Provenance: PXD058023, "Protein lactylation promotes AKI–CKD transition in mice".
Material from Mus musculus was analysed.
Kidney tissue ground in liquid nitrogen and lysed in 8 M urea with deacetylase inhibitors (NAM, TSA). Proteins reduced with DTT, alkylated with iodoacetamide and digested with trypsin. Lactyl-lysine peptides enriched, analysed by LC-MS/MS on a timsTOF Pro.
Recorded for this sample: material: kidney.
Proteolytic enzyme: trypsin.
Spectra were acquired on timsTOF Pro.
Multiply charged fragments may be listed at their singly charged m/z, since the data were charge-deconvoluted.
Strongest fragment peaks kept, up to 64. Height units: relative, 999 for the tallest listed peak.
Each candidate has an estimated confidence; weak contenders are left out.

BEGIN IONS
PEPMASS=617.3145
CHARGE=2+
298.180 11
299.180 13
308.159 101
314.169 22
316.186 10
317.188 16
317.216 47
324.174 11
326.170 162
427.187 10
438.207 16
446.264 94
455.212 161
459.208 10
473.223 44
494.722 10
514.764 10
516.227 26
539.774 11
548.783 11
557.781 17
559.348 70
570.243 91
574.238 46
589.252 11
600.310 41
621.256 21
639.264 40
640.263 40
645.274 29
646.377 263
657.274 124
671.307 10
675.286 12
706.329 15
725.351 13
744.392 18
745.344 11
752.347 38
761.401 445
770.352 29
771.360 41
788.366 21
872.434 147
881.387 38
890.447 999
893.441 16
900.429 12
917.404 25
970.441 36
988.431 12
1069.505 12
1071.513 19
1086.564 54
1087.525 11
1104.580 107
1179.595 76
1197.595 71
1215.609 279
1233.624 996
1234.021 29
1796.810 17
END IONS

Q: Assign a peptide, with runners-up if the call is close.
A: {"EK[hydroxyisobutyryl]EDSLEAVK": "90%"}

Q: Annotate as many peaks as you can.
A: 314.169: internal LEA; 316.186: a2; 317.216: y3; 326.170: b2-H2O; 446.264: y4; 455.212: b3-H2O; 459.208: b7++; 473.223: b3; 494.722: b8++; 559.348: y5; 570.243: b4-H2O; 646.377: y6; 657.274: b5-H2O; 675.286: b5; 744.392: y7-NH3; 761.401: y7; 770.352: b6-H2O; 788.366: b6; 872.434: y8-H2O; 890.447: y8; 917.404: b7; 970.441: b8-H2O; 988.431: b8; 1069.505: b9-H2O; 1086.564: y9-H2O; 1087.525: b9; 1104.580: y9; 1233.624: prec